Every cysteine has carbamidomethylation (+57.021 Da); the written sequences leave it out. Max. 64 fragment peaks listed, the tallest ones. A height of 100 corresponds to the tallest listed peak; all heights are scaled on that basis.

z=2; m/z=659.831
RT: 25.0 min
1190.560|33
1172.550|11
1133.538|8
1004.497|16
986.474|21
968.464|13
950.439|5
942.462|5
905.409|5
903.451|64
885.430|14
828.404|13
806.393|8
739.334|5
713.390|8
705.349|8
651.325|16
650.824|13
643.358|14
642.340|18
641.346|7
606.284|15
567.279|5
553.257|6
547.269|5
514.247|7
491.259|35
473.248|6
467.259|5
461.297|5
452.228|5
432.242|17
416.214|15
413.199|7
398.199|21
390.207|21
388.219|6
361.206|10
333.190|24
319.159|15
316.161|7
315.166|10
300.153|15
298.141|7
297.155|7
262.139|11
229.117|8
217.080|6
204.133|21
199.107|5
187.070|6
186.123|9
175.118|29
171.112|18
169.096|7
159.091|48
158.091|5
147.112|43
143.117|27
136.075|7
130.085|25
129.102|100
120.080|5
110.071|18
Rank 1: KGETPTVDGTWK
Conf.: high, 99%
Calculated monoisotopic mass: 1317.6565 Da; Matched intensity: 70%; Backbone bonds with an ion: 11 of 11; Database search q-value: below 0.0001; Organism: Homo sapiens; Order not fixed by the main ion series: none
Interpreted peaks: y1-H2O 129.102 | y8 903.451 | imm W 159.091 | y1 147.112 | y4 491.259 | y11 1190.560 | y1-NH3 130.085 | y2 333.190 | b10 986.474 | b4-H2O 398.199 | internal TP-CO 171.112 | precursor-NH3 2+ 651.325 | y9 1004.497 | internal TPT 300.153 | y5 606.284 | b4 416.214 | b9 885.430 | precursor-H2O 2+ 650.824 | b8 828.404 | b10-H2O 968.464 | b11 1172.550 | b3 315.166 | b2 186.123 | y7 806.393 | y6 705.349 | y10 1133.538 | b2-NH3 169.096 | internal PTVD 413.199 | b3-NH3 298.141 | b3-H2O 297.155 | y2-NH3 316.161 | y4-H2O 473.248 | internal GE 187.070 | a4 388.219 | internal TP 199.107 | y8 2+ 452.228 | y10 2+ 567.279

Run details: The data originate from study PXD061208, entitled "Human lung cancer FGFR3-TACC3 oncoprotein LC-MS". The sample is from Homo sapiens. Experimental condition: strain: A549; material: cell lysate immunoprecipitate; extract: anti-FLAG immunoprecipitation. Enzyme used for proteolysis: trypsin. Acquisition: HCD on Orbitrap Exploris 480.